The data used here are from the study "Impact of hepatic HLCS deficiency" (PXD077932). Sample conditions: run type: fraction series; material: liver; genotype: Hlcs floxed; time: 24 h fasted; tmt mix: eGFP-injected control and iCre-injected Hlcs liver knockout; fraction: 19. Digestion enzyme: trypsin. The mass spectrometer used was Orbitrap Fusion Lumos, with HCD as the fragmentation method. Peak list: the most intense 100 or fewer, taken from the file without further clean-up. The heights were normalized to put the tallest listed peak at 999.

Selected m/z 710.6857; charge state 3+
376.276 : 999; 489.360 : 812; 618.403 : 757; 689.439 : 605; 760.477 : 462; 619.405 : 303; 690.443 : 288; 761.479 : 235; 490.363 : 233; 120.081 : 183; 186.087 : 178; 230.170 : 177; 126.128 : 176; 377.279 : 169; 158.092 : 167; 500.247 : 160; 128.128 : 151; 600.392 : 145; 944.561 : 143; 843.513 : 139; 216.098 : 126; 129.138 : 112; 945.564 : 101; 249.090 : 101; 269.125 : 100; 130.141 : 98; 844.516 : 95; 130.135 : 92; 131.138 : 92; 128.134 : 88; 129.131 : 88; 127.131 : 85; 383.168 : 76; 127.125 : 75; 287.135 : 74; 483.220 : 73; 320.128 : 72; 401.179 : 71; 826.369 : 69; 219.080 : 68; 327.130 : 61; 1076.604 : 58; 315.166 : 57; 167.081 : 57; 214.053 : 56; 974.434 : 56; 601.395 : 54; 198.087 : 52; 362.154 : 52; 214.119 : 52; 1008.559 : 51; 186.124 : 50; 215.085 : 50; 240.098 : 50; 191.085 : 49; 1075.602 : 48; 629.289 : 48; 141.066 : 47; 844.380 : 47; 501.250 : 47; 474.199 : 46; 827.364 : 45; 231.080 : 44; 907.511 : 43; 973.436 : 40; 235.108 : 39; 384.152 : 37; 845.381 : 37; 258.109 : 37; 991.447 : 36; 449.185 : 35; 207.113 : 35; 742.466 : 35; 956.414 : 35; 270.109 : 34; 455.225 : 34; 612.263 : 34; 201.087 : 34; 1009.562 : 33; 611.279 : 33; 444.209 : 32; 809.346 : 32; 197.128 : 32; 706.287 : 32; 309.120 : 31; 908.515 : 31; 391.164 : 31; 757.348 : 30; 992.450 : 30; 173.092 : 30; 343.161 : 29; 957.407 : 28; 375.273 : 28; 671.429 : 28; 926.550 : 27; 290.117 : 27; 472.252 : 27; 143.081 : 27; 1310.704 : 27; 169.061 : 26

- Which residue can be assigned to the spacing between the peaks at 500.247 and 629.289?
  The separation is 129.042, consistent with glutamate (E) at residue mass 129.043.

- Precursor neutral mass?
  2129.035 Da, i.e. (m/z − 1.00728) × 3.

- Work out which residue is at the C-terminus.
  Lysine, K.

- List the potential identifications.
  - NATNVEQSFMTM(+15.99)AAEIK(+229.16) (98%)

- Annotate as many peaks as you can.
  Imm-F: 120.081
tag reporter: 126.128
tag reporter: 127.125
tag reporter: 127.131
tag reporter: 128.128
tag reporter: 128.134
tag reporter: 129.131
tag reporter: 129.138
tag reporter: 130.135
tag reporter: 130.141
tag reporter: 131.138
internal AA: 143.081
a2: 158.092
b2-NH3: 169.061
internal AT: 173.092
b2: 186.087
internal NV-CO: 186.124
internal M(+15.99)A-CO: 191.085
internal TN-H2O: 198.087
internal AE: 201.087
internal SF-CO: 207.113
internal NV: 214.119
internal TN: 216.098
internal M(+15.99)A: 219.080
intact tag: 230.170
internal TM(+15.99)-H2O: 231.080
internal SF: 235.108
internal EQ-H2O: 240.098
internal TM(+15.99): 249.090
internal EQ: 258.109
b3-H2O: 269.125
b3-NH3: 270.109
b3: 287.135
internal M(+15.99)AA: 290.117
internal TNV: 315.166
internal TM(+15.99)A: 320.128
internal NVE: 343.161
y1: 376.276
y1 isotope: 377.279
b4-H2O: 383.168
b4-NH3: 384.152
internal TM(+15.99)AA: 391.164
b4: 401.179
internal TNVE: 444.209
a5: 472.252
b5-NH3: 483.220
y2: 489.360
y2 isotope: 490.363
b5: 500.247
b5 isotope: 501.250
y3-H2O: 600.392
y3-H2O isotope: 601.395
b6-H2O: 611.279
b6-NH3: 612.263
y3: 618.403
y3 isotope: 619.405
b6: 629.289
y4-H2O: 671.429
y4: 689.439
y4 isotope: 690.443
y5-H2O: 742.466
b7: 757.348
y5: 760.477
y5 isotope: 761.479
b8-H2O: 826.369
y6-CH4SO: 843.513
b8: 844.380
y6-CH4SO isotope: 844.516
b8 isotope: 845.381
y6: 907.511
y6 isotope: 908.515
y7-CH4SO: 944.561
y7-CH4SO isotope: 945.564
b9-H2O: 973.436
b9: 991.447
b9 isotope: 992.450
y7: 1008.559
y7 isotope: 1009.562
y8-CH4SO: 1075.602
y8-CH4SO isotope: 1076.604

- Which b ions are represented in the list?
  b2, b3, b4, b5, b6, b7, b8 and b9.

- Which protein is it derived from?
  Ras-related protein Rab-1A (Rab1a, P62821), residues 157 to 173.